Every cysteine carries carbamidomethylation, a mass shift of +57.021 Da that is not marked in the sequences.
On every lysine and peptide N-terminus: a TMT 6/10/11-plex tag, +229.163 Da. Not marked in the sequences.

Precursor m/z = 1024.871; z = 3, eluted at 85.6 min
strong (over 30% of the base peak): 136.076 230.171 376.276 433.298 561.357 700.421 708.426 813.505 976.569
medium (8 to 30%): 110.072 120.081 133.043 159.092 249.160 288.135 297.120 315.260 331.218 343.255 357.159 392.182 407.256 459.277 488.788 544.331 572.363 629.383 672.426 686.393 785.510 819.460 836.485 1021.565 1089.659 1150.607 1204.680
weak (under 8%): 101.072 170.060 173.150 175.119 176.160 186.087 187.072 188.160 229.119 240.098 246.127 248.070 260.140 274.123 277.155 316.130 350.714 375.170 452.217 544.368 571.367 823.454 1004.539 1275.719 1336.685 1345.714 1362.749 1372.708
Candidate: TQLGAIYIDASCLTWEGQQFQGK
Confidence in the match: confident
Close rivals: none
Theoretical neutral mass: 3071.5792 Da
Share of listed intensity explained: 86%
Residues the ladder does not order: C12-T14, G17-Q18
What each peak is: {"376.276": "y1", "433.298": "y2", "561.357": "y3", "708.426": "y4", "836.485": "y5", "1021.565": "y7", "1150.607": "y8", "1336.685": "y9", "331.218": "b1", "459.277": "b2", "572.363": "b3", "629.383": "b4", "700.421": "b5", "813.505": "b6", "976.569": "b7", "1089.659": "b8", "1204.680": "b9", "1275.719": "b10", "1362.749": "b11", "544.331": "y3-17", "819.460": "y5-17", "1004.539": "y7-17", "1345.714": "b11-17", "544.368": "a3", "672.426": "a5", "785.510": "a6", "186.087": "internal-GQ", "187.072": "internal-DA", "229.119": "internal-ID", "246.127": "internal-CL-28", "248.070": "internal-SC", "249.160": "internal-IY-28", "260.140": "internal-TW-28", "274.123": "internal-CL", "277.155": "internal-IY", "288.135": "internal-TW", "316.130": "internal-WE", "357.159": "internal-CLT-18", "375.170": "internal-CLT", "392.182": "internal-YID", "101.072": "imm(Q)", "120.081": "imm(F)", "133.043": "imm(C(cam))", "136.076": "imm(Y)", "159.092": "imm(W)", "230.171": "cleaved tag"}

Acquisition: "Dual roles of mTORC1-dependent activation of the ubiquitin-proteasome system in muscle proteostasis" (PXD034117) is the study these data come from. Sample source (organism): Mus musculus. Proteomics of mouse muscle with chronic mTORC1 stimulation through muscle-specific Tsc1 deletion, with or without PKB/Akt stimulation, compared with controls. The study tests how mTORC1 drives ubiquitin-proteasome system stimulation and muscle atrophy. Sample details: material: skeletal muscle. Enzyme: trypsin. Instrument: Q Exactive HF.